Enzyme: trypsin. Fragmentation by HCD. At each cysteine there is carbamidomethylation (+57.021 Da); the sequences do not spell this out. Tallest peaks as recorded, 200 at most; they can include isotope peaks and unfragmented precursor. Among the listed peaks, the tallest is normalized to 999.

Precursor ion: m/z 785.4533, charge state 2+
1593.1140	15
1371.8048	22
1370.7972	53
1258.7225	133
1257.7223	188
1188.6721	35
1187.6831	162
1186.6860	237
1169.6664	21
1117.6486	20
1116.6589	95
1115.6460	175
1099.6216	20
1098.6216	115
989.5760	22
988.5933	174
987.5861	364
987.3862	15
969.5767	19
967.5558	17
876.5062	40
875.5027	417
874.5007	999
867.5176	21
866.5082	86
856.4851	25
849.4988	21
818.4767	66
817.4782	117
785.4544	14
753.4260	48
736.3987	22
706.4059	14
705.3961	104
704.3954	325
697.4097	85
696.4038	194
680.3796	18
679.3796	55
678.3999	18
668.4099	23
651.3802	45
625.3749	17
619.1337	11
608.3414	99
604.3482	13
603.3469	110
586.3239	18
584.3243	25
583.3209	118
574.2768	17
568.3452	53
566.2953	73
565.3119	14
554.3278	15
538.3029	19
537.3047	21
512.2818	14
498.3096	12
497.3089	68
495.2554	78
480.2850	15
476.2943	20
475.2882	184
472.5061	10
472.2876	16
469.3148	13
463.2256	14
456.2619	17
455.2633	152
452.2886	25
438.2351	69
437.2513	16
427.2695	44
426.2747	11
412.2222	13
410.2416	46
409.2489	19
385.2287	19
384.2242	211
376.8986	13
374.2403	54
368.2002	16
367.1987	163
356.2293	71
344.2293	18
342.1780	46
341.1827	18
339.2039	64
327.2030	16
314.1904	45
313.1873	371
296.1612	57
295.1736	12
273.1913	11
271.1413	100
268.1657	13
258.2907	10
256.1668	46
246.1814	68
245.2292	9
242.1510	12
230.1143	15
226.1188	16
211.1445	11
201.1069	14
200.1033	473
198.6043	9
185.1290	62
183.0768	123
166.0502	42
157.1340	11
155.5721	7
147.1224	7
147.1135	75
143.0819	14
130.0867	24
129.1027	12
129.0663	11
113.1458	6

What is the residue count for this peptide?
Peptide length = 15 residues.

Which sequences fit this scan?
{"AQLAAQLGLTQTQVK": "firm, 99%"}

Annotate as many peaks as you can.
- y1, 147.1135
- y2, 246.1814
- y3, 374.2403
- y4, 475.2882
- y5, 603.3469
- y6, 704.3954
- y7, 817.4782
- y8, 874.5007
- y9, 987.5861
- y10, 1115.6460
- y11, 1186.6860
- y12, 1257.7223
- y13, 1370.7972
- b2, 200.1033
- b3, 313.1873
- b4, 384.2242
- b5, 455.2633
- b6, 583.3209
- b7, 696.4038
- b8, 753.4260
- b9, 866.5082
- b10, 967.5558
- y1-H2O, 129.1027
- y1-NH3, 130.0867
- y3-H2O, 356.2293
- y5-NH3, 586.3239
- y8-H2O, 856.4851
- y9-H2O, 969.5767
- y10-NH3, 1098.6216
- b2-NH3, 183.0768
- b3-H2O, 295.1736
- b3-NH3, 296.1612
- b4-NH3, 367.1987
- b5-H2O, 437.2513
- b5-NH3, 438.2351
- b6-H2O, 565.3119
- b6-NH3, 566.2953
- b7-H2O, 678.3999
- b7-NH3, 679.3796
- b8-NH3, 736.3987
- a5, 427.2695
- a7, 668.4099
- parent++, 785.4544
- internal AA, 143.0819
- internal LA-CO, 157.1340
- internal LA, 185.1290
- internal TQ, 230.1143
- internal QL, 242.1510
- internal LAA, 256.1668
- internal AAQ, 271.1413
- b2 isotope, 201.1069
- b3 isotope, 314.1904
- b4-NH3 isotope, 368.2002
- b4 isotope, 385.2287
- y4 isotope, 476.2943
- b6 isotope, 584.3243
- y5 isotope, 604.3482
- b7-NH3 isotope, 680.3796
- b7 isotope, 697.4097
- y6 isotope, 705.3961
- y6 2nd isotope, 706.4059
- y7 isotope, 818.4767
- b9 isotope, 867.5176
- y8 isotope, 875.5027
- y8 2nd isotope, 876.5062
- y9 isotope, 988.5933
- y10-NH3 isotope, 1099.6216
- y10 isotope, 1116.6589
- y11 isotope, 1187.6831
- y12 isotope, 1258.7225
- y13 isotope, 1371.8048